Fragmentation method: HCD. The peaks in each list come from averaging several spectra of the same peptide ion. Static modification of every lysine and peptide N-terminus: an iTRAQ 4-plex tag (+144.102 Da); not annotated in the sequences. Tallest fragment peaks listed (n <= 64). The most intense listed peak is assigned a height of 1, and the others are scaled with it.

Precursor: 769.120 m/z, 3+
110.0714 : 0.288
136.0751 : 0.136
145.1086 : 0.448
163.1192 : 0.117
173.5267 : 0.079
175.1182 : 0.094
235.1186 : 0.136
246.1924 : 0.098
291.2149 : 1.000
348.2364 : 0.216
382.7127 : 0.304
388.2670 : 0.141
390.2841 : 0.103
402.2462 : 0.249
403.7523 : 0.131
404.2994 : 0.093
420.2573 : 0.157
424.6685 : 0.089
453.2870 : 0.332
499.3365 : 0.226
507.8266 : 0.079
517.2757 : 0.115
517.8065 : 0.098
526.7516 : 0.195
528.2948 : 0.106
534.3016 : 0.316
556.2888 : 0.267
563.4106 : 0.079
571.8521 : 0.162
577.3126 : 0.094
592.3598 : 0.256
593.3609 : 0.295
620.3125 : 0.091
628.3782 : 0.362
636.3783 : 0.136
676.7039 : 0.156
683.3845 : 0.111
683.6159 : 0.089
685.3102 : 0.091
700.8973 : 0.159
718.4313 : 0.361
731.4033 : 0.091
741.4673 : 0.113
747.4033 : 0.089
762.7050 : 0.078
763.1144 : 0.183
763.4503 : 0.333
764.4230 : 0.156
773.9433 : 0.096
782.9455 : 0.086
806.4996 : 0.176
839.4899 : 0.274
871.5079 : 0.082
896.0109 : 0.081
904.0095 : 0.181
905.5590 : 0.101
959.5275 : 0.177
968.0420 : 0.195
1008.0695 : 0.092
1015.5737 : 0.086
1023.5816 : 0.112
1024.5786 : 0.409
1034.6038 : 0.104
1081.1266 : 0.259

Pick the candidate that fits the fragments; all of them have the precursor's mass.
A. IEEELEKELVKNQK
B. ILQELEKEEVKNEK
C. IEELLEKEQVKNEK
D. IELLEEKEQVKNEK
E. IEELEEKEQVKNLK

B fits best. Matched b and y ion counts: 3 for A, 22 for B, 11 for C, 11 for D and 4 for E.

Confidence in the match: 0.99
Ions assigned:
mz,ion
145.1086,tag ion
291.2149,y1
402.2462,y2-H2O
403.7523,y4++
420.2573,y2
453.2870,y5++
499.3365,b3
517.2757,y3-NH3
517.8065,y6++
534.3016,y3
571.8521,b7++
628.3782,b4
636.3783,b8++
683.3845,y13+++
700.8973,b9++
718.4313,y8++
741.4673,b5
763.1144,p-H2O+++
763.4503,p-NH3+++
773.9433,y9-H2O++
782.9455,y9++
806.4996,y4
839.4899,y10++
904.0095,y11++
905.5590,y5
959.5275,y12-NH3++
968.0420,y12++
1008.0695,b13++
1015.5737,y13-H2O++
1024.5786,y13++
1034.6038,y6